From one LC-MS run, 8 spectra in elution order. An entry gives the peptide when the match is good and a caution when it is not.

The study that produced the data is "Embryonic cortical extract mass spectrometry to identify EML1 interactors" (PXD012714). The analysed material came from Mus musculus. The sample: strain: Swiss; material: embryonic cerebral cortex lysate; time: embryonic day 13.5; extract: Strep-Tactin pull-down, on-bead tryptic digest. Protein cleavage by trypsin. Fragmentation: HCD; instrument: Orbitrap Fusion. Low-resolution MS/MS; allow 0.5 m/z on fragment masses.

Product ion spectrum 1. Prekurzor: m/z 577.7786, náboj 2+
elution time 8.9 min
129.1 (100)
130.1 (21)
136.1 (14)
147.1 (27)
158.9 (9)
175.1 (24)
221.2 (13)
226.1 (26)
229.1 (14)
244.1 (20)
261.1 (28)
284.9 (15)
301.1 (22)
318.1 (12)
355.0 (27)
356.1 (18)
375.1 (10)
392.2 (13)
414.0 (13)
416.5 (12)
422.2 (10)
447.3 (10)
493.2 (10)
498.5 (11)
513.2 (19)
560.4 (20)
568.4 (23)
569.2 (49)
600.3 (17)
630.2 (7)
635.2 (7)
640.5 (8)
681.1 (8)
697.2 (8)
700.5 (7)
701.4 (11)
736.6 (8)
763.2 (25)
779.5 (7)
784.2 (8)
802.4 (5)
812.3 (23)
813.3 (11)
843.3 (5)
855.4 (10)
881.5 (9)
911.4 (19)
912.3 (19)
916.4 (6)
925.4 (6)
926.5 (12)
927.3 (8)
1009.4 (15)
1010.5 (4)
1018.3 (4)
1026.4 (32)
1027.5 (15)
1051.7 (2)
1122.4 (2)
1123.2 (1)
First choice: KDVDAAYMNK [almost certain, 99%]
Molecular formula: C49H79N13O17S | Theoretical neutral mass: 1153.5438 Da | Share of listed intensity explained: 50% | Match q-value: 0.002
Marked peaks:
129.1 (100) "y1-H2O"
130.1 (21) "?"
136.1 (14) "Imm-Y"
147.1 (27) "y1"
158.9 (9) "?"
175.1 (24) "?"
221.2 (13) "?"
226.1 (26) "b2-H2O"
229.1 (14) "?"
244.1 (20) "b2"
261.1 (28) "y2"
284.9 (15) "?"
301.1 (22) "?"
318.1 (12) "?"
355.0 (27) "?"
356.1 (18) "?"
375.1 (10) "y3-NH3"
392.2 (13) "y3"
414.0 (13) "?"
416.5 (12) "?"
422.2 (10) "?"
447.3 (10) "?"
493.2 (10) "?"
498.5 (11) "?"
513.2 (19) "?"
560.4 (20) "?"
568.4 (23) "?"
569.2 (49) "precursor-H2O++"
600.3 (17) "b6"
630.2 (7) "?"
635.2 (7) "?"
640.5 (8) "?"
681.1 (8) "?"
697.2 (8) "y6"
700.5 (7) "?"
701.4 (11) "?"
736.6 (8) "?"
763.2 (25) "b7"
779.5 (7) "?"
784.2 (8) "?"
802.4 (5) "?"
812.3 (23) "y7"
813.3 (11) "y7 iso1"
843.3 (5) "?"
855.4 (10) "?"
881.5 (9) "?"
911.4 (19) "y8"
912.3 (19) "?"
916.4 (6) "?"
925.4 (6) "?"
926.5 (12) "?"
927.3 (8) "?"
1009.4 (15) "y9-NH3"
1010.5 (4) "y9-NH3 iso1"
1018.3 (4) "?"
1026.4 (32) "y9"
1027.5 (15) "y9 iso1"
1051.7 (2) "?"
1122.4 (2) "?"
1123.2 (1) "?"

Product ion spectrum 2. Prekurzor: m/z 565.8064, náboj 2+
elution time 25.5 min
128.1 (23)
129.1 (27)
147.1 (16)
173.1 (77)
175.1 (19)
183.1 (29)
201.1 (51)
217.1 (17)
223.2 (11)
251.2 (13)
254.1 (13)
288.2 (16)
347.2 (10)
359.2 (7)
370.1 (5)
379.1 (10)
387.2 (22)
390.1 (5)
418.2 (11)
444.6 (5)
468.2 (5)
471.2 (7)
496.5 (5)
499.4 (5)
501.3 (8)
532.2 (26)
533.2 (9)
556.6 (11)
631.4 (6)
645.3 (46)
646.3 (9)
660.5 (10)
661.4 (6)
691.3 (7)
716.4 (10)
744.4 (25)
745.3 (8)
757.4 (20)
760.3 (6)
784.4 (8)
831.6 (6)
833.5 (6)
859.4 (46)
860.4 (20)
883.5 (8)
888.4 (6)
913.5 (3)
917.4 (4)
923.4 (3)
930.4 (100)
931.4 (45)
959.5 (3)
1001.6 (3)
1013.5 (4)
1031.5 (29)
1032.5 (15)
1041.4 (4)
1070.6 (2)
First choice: VTADVINAAEK [almost certain, 99%]
Molecular formula: C48H83N13O18 | Theoretical neutral mass: 1129.5979 Da | Share of listed intensity explained: 73% | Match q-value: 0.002 | Protein: D-3-phosphoglycerate dehydrogenase (Phgdh, Q61753) | Organism: Mus musculus
Marked peaks:
128.1 (23) "?"
129.1 (27) "y1-H2O"
147.1 (16) "y1"
173.1 (77) "a2"
175.1 (19) "?"
183.1 (29) "b2-H2O"
201.1 (51) "b2"
217.1 (17) "?"
223.2 (11) "?"
251.2 (13) "?"
254.1 (13) "b3-H2O"
288.2 (16) "?"
347.2 (10) "y3"
359.2 (7) "a4"
370.1 (5) "b4-NH3"
379.1 (10) "?"
387.2 (22) "b4"
390.1 (5) "?"
418.2 (11) "y4"
444.6 (5) "?"
468.2 (5) "b5-H2O"
471.2 (7) "?"
496.5 (5) "?"
499.4 (5) "?"
501.3 (8) "?"
532.2 (26) "y5"
533.2 (9) "y5 iso1"
556.6 (11) "precursor-H2O++"
631.4 (6) "?"
645.3 (46) "y6"
646.3 (9) "y6 iso1"
660.5 (10) "?"
661.4 (6) "?"
691.3 (7) "?"
716.4 (10) "?"
744.4 (25) "y7"
745.3 (8) "y7 iso1"
757.4 (20) "?"
760.3 (6) "?"
784.4 (8) "b8"
831.6 (6) "?"
833.5 (6) "?"
859.4 (46) "y8"
860.4 (20) "y8 iso1"
883.5 (8) "?"
888.4 (6) "?"
913.5 (3) "y9-NH3"
917.4 (4) "?"
923.4 (3) "?"
930.4 (100) "y9"
931.4 (45) "y9 iso1"
959.5 (3) "?"
1001.6 (3) "?"
1013.5 (4) "y10-H2O"
1031.5 (29) "y10"
1032.5 (15) "y10 iso1"
1041.4 (4) "?"
1070.6 (2) "?"

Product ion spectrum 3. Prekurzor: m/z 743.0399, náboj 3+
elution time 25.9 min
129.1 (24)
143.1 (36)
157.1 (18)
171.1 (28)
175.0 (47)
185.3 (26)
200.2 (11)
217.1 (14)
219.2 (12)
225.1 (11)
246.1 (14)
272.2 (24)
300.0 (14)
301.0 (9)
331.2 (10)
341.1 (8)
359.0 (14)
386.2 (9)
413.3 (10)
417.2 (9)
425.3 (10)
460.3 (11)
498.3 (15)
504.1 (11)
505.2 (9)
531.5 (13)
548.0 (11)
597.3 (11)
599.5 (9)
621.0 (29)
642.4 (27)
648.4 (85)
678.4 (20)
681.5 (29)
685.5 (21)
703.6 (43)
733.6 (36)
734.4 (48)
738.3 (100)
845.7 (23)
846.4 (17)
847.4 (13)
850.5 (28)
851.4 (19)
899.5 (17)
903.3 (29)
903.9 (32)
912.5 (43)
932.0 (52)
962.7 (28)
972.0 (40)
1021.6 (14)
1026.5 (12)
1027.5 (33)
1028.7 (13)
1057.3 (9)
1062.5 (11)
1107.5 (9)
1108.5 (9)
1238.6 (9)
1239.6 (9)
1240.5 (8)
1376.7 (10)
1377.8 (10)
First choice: not identified

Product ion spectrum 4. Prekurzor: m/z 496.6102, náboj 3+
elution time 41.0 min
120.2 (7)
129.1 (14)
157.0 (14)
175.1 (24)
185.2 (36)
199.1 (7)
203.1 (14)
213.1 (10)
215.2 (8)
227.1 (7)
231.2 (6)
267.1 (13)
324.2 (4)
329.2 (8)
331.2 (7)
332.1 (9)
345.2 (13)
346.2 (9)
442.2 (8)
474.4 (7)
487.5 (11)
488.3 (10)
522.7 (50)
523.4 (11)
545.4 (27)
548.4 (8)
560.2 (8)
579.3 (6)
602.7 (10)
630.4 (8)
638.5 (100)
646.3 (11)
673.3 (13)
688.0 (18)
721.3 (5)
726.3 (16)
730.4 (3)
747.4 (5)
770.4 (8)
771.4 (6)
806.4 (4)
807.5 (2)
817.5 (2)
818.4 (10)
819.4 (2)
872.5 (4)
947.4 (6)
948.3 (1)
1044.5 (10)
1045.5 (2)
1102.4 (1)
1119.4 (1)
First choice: none found

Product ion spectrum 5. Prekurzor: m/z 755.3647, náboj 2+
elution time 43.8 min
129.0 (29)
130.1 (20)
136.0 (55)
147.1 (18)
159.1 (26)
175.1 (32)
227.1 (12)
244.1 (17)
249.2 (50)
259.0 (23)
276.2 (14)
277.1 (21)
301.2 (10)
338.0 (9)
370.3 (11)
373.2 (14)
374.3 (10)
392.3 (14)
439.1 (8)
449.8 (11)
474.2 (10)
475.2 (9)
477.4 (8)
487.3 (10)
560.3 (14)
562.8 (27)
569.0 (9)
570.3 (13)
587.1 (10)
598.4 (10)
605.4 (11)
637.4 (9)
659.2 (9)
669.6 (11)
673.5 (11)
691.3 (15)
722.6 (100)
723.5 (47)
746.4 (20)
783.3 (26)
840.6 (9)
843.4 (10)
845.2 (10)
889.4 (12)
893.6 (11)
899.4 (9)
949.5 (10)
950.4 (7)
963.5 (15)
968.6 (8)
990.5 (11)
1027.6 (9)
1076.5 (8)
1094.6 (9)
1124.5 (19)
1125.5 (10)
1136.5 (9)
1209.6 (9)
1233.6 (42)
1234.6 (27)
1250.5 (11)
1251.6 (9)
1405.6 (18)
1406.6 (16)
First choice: no reliable match

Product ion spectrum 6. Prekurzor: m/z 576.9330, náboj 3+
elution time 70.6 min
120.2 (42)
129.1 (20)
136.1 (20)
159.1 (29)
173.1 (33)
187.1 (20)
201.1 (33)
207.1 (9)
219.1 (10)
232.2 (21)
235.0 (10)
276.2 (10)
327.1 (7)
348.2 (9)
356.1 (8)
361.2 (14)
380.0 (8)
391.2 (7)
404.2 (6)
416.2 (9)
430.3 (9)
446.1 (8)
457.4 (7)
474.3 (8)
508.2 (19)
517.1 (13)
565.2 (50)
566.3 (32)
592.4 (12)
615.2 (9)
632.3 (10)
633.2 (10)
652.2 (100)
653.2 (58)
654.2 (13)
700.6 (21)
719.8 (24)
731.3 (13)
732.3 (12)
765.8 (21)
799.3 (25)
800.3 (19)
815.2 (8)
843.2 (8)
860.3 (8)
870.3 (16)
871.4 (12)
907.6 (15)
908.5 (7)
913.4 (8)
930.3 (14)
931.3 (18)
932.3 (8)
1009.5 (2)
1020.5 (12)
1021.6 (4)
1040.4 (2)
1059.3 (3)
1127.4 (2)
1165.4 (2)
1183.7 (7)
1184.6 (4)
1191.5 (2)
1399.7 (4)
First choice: none found

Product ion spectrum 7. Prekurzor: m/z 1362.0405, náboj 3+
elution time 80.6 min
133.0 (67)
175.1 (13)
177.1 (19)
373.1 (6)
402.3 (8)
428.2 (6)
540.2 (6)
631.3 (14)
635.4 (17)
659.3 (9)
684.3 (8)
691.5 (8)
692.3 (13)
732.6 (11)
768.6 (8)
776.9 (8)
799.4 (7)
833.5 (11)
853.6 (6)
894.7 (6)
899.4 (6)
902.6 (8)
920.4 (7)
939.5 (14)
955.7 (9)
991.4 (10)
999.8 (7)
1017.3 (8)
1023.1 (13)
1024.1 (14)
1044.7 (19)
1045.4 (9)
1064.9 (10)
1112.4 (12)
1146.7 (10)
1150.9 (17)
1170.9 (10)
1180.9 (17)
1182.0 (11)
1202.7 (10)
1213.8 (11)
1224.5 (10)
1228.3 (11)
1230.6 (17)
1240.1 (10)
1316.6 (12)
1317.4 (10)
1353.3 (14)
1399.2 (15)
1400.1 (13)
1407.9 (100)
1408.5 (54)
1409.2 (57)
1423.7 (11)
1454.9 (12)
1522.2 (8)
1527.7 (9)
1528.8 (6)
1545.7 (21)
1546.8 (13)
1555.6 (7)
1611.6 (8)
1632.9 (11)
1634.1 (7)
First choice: no confident match

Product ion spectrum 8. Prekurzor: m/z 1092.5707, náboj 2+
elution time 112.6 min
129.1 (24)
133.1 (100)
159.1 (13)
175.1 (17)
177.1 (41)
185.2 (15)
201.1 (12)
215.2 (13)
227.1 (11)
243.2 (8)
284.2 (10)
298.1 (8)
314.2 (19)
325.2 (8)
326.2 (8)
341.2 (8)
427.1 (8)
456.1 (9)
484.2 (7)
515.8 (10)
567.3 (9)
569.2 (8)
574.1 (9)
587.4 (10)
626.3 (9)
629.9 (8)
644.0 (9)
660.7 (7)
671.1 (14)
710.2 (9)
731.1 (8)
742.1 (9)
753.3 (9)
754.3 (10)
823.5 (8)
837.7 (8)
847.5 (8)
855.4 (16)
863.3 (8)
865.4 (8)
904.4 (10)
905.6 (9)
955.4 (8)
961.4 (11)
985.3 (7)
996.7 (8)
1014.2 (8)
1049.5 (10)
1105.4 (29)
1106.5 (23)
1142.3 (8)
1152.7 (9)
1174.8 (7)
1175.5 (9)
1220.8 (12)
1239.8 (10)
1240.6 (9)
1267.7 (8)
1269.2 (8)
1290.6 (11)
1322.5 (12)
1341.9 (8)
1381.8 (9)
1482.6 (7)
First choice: no reliable match